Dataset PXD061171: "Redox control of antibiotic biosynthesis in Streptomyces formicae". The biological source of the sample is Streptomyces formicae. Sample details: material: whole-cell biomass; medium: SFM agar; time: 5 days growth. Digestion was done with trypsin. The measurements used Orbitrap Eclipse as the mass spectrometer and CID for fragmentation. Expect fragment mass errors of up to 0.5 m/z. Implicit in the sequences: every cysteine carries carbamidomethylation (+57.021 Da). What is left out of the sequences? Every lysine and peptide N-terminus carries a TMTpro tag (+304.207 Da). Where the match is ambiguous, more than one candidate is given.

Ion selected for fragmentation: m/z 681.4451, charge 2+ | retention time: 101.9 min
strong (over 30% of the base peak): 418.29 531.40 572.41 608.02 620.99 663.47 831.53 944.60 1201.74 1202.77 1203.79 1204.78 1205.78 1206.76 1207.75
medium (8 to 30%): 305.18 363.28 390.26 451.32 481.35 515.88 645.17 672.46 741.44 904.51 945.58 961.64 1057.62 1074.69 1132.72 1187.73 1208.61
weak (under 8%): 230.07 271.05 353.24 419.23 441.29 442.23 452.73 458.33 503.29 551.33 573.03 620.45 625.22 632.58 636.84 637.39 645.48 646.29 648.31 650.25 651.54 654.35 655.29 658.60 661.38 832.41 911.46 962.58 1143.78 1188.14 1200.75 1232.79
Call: LLPLYGIIR, 99%
Modified residues: only the fixed ones
Chemical formula: C60[13C]7H113N13[15N]2O14
Bond coverage: 7 of 8
Protein match: site-specific DNA-methyltransferase (adenine-specific) (KY5_6035, A0A291QHY2)
Precursor neutral mass: 1360.876 Da
Order taken from the database: P3-L4
Fragment assignments: {"a1": 390.26, "b1": 418.29, "b1 isotope": 419.23, "y4-17": 441.29, "y4": 458.33, "b2": 531.40, "precursor-18(2+)": 672.46, "b4": 741.44, "y7": 831.53, "y7 isotope": 832.41, "b5": 904.51, "y8": 944.60, "y8 isotope": 945.58, "b6": 961.64, "b6 isotope": 962.58, "b7-17": 1057.62, "b7": 1074.69, "b8": 1187.73}